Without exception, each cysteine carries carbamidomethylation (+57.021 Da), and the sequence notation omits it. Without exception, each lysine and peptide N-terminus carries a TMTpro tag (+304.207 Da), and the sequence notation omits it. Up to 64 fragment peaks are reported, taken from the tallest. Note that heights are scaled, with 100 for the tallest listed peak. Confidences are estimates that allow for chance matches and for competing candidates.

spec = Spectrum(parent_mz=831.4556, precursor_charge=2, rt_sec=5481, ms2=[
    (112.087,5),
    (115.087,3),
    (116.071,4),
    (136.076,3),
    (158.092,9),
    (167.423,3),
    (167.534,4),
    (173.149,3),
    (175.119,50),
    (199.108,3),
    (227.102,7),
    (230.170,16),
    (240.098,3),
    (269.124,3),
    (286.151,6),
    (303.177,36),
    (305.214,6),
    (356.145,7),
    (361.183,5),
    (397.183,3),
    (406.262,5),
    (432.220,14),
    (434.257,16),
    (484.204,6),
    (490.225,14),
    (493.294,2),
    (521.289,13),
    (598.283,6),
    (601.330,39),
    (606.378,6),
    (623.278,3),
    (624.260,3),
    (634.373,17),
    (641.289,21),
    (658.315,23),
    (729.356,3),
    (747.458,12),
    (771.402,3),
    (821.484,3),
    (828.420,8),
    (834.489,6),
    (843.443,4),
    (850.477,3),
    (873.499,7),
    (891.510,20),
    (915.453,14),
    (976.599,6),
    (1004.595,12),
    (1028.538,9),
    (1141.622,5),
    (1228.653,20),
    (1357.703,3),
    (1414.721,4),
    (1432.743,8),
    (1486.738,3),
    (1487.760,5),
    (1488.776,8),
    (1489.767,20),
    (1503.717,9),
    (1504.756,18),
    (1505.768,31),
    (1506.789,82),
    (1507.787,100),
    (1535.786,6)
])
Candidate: ESLLSGIPEEQR (confidence 0.99)
Mods: only the fixed ones
Protein match: Titin (TTN, Q8WZ42)
Position in protein: 4064-4075
Species: Homo sapiens
Measured neutral mass: 1660.897 Da
Order taken from the database: P8-E9
Peak identities: 112.09 [imm R-NH3], 158.09 [y1-NH3], 175.12 [y1], 199.11 [int. PE-CO], 227.10 [int. PE], 286.15 [y2-NH3], 303.18 [y2], 305.21 [whole tag], 356.15 [int. PEE], 406.26 [a1], 432.22 [y3], 434.26 [b1], 484.20 [int. PEEQ], 493.29 [a2], 521.29 [b2], 606.38 [a3], 634.37 [b3], 641.29 [y5-NH3], 658.32 [y5], 747.46 [b4], 771.40 [y6], 828.42 [y7], 834.49 [b5], 873.50 [b6-H2O], 891.51 [b6], 915.45 [y8], 976.60 [a7], 1004.60 [b7], 1028.54 [y9], 1141.62 [y10], 1228.65 [y11]

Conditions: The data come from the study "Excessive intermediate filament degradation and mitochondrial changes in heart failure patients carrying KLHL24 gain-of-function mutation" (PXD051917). Sample: Homo sapiens. The digesting enzyme was trypsin. Spectra from Orbitrap Exploris 480, fragmentation method HCD.